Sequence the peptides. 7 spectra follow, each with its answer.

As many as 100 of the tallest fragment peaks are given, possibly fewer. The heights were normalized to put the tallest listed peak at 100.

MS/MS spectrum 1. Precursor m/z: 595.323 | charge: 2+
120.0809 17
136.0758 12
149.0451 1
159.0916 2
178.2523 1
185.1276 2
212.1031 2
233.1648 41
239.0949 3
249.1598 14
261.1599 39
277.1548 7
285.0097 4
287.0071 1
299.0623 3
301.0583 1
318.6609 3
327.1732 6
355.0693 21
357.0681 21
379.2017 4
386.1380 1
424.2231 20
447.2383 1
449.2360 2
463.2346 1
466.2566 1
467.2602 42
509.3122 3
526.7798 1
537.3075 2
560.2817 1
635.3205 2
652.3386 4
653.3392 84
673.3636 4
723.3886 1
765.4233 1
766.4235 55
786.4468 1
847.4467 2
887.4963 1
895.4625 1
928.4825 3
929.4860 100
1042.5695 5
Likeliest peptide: FLYIWPNAR(+10) - 99%
Molecular formula: C53[13C]6H82N10[15N]4O12
Peak identities:
120.0809,immonium F
136.0758,immonium Y
159.0916,immonium W
185.1276,y1+
212.1031,int. PN
233.1648,a2+
249.1598,int. LY-CO
261.1599,b2+
277.1548,int. LY
318.6609,y5-NH3++
327.1732,y5++
424.2231,b3+
463.2346,int. YIW
467.2602,y4+
509.3122,a4+
537.3075,b4+
653.3392,y5+
723.3886,b5+
766.4235,y6+
929.4860,y7+
1042.5695,y8+

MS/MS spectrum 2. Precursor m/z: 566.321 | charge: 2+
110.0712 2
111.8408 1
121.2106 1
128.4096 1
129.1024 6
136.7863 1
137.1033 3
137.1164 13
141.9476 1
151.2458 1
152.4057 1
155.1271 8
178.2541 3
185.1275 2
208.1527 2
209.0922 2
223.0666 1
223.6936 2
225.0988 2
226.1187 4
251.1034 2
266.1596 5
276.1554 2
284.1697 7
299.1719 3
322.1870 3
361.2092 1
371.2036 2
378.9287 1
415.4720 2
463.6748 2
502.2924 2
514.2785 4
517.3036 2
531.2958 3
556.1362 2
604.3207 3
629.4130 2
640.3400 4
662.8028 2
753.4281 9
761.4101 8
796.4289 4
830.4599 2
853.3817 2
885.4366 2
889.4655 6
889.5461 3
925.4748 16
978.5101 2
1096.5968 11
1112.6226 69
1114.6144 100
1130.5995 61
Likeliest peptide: QNK(+8)LEQVEK(+8) - 90%
Molecular formula: C35[13C]12H82N10[15N]4O17
Peak identities:
137.1164,y1-H2O+
155.1271,y1+
225.0988,b2-H2O+
266.1596,y2-H2O+
284.1697,y2+
361.2092,b3-H2O+
502.2924,y8++
604.3207,b5-NH3+
640.3400,y5+
753.4281,y6+
830.4599,b7-H2O+

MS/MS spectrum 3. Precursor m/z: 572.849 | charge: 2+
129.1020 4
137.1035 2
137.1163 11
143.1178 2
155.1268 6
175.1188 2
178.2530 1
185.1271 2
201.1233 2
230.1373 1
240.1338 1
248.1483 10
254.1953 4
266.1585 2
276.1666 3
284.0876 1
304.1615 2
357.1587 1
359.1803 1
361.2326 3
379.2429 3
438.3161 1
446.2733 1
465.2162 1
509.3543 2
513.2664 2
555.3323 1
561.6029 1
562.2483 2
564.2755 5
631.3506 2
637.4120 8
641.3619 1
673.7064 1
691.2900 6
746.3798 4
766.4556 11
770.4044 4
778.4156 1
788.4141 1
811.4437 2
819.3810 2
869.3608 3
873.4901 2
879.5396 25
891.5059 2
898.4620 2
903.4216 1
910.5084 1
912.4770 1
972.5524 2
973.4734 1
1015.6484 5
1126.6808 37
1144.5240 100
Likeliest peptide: EK(+8)LEQAAIVK(+8) - 99%
Molecular formula: C38[13C]12H89N9[15N]4O16
Peak identities:
137.1163,y1-H2O+
155.1268,y1+
248.1483,b2-H2O+
254.1953,y2+
266.1585,b2+
361.2326,b3-H2O+
379.2429,b3+
438.3161,y4+
509.3543,y5+
637.4120,y6+
766.4556,y7+
778.4156,b7+
873.4901,b8-H2O+
879.5396,y8+
891.5059,b8+
972.5524,b9-H2O+
1015.6484,y9+

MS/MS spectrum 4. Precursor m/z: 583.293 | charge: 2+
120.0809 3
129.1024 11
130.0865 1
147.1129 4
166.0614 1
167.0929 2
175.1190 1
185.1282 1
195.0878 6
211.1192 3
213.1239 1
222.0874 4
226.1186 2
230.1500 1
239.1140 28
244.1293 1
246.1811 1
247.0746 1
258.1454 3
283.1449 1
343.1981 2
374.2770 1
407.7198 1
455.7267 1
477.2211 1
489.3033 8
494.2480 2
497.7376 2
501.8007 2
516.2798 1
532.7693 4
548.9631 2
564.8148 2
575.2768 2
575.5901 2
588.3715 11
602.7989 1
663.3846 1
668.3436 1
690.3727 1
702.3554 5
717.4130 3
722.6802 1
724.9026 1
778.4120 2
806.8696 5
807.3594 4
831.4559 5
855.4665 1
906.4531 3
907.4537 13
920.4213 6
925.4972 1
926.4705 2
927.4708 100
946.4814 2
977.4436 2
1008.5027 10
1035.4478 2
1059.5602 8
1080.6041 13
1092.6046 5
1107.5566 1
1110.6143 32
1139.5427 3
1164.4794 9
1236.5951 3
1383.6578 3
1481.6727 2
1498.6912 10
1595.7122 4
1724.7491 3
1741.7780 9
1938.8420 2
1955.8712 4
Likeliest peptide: THPQWYPAR(+10) - 98%
Molecular formula: C48[13C]6H74N12[15N]4O13
Peak identities:
185.1282,y1+
211.1192,a2+
239.1140,b2+
455.7267,y7-NH3++
516.2798,y4+
532.7693,y8++
702.3554,y5+
927.4708,y7+

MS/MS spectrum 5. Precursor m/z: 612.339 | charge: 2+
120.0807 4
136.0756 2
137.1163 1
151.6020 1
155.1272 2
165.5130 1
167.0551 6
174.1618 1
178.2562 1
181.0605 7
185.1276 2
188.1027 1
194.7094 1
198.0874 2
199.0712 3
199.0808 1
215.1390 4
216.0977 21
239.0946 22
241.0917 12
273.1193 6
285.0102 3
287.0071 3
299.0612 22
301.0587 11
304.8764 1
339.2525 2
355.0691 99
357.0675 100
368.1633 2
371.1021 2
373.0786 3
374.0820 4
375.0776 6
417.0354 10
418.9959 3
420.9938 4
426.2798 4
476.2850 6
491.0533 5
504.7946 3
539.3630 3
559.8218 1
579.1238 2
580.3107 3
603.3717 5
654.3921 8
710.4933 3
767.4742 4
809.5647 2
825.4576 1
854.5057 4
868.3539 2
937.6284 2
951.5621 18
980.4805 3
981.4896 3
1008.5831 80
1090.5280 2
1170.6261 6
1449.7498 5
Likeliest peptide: SQGPSLDLSALK(+8) - 99%
Molecular formula: C46[13C]6H90N12[15N]2O19
Peak identities:
137.1163,y1-H2O+
155.1272,y1+
188.1027,a2+
198.0874,b2-H2O+
199.0712,b2-NH3+
216.0977,b2+
273.1193,b3+
339.2525,y3+
426.2798,y4+
476.2850,y9++
504.7946,y10++
539.3630,y5+
559.8218,y11-H2O++
654.3921,y6+
767.4742,y7+
854.5057,y8+
951.5621,y9+
1008.5831,y10+

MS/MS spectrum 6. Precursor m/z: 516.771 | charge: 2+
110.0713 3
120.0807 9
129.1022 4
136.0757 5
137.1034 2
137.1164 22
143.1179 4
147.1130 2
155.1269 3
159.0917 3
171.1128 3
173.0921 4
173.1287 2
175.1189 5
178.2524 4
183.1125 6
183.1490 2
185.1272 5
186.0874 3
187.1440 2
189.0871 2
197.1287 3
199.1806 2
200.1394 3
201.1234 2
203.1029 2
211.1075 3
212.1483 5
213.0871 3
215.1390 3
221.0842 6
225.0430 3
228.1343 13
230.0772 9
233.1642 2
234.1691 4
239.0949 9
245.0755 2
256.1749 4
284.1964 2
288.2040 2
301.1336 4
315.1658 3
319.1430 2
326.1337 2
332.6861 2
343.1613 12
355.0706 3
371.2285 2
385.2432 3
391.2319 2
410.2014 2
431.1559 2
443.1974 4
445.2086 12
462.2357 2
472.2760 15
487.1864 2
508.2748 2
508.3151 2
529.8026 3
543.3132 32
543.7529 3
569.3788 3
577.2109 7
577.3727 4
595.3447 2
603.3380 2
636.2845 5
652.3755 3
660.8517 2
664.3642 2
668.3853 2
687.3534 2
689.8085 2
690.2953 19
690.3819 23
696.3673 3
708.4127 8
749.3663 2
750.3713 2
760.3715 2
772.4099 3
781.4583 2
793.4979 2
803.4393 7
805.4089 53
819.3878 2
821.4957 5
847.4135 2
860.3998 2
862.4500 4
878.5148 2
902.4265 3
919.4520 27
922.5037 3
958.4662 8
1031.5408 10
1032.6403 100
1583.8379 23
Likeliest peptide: LNDFASTVR(+10) - 99%
Molecular formula: C38[13C]6H71N9[15N]4O15
Peak identities:
120.0807,immonium F
185.1272,y1+
200.1394,a2+
211.1075,b2-NH3+
228.1343,b2+
284.1964,y2+
315.1658,a3+
326.1337,b3-NH3+
343.1613,b3+
385.2432,y3+
472.2760,y4+
543.3132,y5+
690.3819,y6+
805.4089,y7+
902.4265,y8-NH3+
919.4520,y8+

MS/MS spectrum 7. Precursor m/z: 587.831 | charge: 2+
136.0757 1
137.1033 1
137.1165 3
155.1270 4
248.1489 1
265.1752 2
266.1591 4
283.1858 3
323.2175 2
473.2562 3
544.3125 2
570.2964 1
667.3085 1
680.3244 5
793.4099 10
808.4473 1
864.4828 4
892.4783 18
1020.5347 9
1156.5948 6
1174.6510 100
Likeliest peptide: ENWNK(+8)LVQK(+8) - 99%
Molecular formula: C40[13C]12H83N11[15N]4O15
Peak identities:
137.1165,y1-H2O+
155.1270,y1+
265.1752,y2-H2O+
266.1591,y2-NH3+
283.1858,y2+
680.3244,b5+
793.4099,b6+
864.4828,a7+
892.4783,b7+
1020.5347,b8+
1174.6510,precursor+

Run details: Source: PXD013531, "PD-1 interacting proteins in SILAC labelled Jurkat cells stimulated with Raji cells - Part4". The analysed material came from Homo sapiens. The sample: strain: Jurkat T cells with heavy-labelled Raji B cells; material: PD-1-OST affinity-purified complexes from cell lysate; extract: Strep-Tactin affinity purification. The protease here was trypsin. Acquisition instrument: Orbitrap Fusion Lumos. Fragment peaks have been charge-reduced to 1+ wherever their charge could be determined.